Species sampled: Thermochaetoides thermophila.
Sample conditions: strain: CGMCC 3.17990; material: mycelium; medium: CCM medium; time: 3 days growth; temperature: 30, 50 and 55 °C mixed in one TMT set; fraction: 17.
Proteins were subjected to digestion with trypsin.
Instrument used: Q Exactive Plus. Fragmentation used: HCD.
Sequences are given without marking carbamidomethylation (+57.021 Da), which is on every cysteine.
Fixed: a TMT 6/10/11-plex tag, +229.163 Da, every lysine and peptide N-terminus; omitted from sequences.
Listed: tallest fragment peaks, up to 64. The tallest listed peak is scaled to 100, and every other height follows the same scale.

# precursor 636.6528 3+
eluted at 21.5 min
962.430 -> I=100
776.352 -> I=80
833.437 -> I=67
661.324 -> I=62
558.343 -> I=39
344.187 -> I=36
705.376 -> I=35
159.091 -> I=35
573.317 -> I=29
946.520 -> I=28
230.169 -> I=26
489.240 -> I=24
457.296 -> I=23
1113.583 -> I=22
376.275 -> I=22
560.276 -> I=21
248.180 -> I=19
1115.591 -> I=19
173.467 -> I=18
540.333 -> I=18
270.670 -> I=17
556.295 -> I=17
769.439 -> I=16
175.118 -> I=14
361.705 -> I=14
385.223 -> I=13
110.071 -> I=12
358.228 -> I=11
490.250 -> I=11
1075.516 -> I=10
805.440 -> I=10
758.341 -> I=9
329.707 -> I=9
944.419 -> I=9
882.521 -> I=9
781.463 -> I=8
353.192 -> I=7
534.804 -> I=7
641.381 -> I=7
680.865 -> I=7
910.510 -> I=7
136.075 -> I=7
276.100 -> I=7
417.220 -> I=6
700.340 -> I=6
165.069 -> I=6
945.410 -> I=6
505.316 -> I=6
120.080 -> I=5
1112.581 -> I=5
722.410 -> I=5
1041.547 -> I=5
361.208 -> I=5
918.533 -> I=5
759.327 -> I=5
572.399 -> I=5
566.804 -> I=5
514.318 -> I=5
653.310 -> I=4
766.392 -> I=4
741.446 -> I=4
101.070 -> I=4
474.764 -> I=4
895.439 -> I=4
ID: QVTM[Oxidation]QLWDTAGQER (confidence 99%)
Modifications: oxidation on M4
Elemental formula: C78[13C]4H131N22[15N]O27S
Calculated mass: 1906.9410 Da
Share of listed intensity explained: 63%
Bond coverage: 11 of 13
Species: Chaetomium thermophilum
Neutral mass: 1906.937 Da
Stretches of unproven order: G11-E13
Labelled peaks: 175.118: y1, 489.240: y4, 560.276: y5, 661.324: y6, 776.352: y7, 962.430: y8, 1075.516: y9, 358.228: b1, 457.296: b2, 558.343: b3, 705.376: b4, 833.437: b5, 946.520: b6, 758.341: y7-18, 759.327: y7-17, 944.419: y8-18, 945.410: y8-17, 540.333: b3-18, 641.381: b4-64, 769.439: b5-64, 882.521: b6-64, 805.440: a5, 276.100: M[Oxidation]Q internal, 101.070: imm. Q, 159.091: imm. W, 230.169: whole tag